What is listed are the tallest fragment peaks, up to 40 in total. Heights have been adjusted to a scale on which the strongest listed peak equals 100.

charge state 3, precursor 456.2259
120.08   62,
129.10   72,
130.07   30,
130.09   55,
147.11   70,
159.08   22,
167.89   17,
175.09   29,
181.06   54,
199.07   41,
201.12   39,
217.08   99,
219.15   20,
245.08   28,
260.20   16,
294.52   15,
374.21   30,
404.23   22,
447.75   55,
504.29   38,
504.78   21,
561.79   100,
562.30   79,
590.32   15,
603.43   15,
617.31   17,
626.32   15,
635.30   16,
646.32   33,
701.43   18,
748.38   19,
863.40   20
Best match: DEDLFREW(ox)LK (confidence 70%)
Neutral mass: 1365.656 Da
Fragment ions:
120.08	imm F
129.10	y1-H2O
130.09	y1-NH3
147.11	y1
217.08	a2
245.08	b2
260.20	y2
374.21	y5(2+)
447.75	y6(2+)
504.29	y7(2+)
561.79	y8(2+)
617.31	y9-H2O(2+)
626.32	y9(2+)

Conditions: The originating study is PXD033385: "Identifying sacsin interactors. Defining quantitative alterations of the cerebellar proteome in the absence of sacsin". Organisms in this study: Homo sapiens and Mus musculus. The sample: strain: C57BL/6; material: cerebellum; genotype: wild type; extract: whole tissue lysate (8 M urea); method: Orbitrap Exploris 480. Protease: trypsin. MS/MS fragmentation: HCD.